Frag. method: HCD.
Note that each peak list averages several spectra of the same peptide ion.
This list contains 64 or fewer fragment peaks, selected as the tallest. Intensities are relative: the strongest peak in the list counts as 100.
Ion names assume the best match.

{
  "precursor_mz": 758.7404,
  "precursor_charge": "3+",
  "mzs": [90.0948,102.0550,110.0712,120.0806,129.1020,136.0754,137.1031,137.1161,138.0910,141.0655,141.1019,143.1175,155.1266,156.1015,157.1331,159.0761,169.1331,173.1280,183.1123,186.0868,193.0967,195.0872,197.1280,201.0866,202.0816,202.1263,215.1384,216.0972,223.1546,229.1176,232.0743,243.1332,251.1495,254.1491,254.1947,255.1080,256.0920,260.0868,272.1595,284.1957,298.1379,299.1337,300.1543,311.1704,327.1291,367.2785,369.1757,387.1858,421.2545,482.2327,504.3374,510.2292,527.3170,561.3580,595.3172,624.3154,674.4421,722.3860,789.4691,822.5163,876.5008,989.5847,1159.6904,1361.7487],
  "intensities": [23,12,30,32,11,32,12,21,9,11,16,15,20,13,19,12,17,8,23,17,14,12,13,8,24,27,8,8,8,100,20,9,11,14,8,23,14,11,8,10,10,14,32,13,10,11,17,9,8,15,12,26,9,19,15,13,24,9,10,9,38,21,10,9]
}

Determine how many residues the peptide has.
22 residues long.

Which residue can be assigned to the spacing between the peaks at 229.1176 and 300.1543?
gap=71.0367; residue=alanine (A); residue mass=71.0371

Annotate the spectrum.
y1 +K(+8.01) 155.1266, y2 +V 254.1947, y3 +I 367.2785, y4 +H 504.3374, y5 +G 561.3580, y6 +L 674.4421, y7 +D 789.4691, y8 +S 876.5008, y9 +I 989.5847, y11 +GL 1159.6904, y13 +SD 1361.7487, b2 +DL 229.1176, b3 +A 300.1543, y1-H2O 137.1161, a3 272.1595, int(SDG) 260.0868, int(GLI) 284.1957, int(SAID) 387.1858, int(LGHI) 421.2545, immonium H 110.0712

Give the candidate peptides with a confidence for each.
DLANSAIDLSDGLISDLGHIVK(+8.01) (very high, 98%)

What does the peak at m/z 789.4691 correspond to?
Ion: y7. m/z: 789.4691. Corresponds to the last 7 residues (DLGHIVK), charge 1+.

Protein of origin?
Thiamine-monophosphate kinase (thiL, P0AGG0), residues 205 to 226.

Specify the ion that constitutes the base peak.
Ion b2 is the peak at m/z 229.1176: the first 2 residues (DL), charge 1+.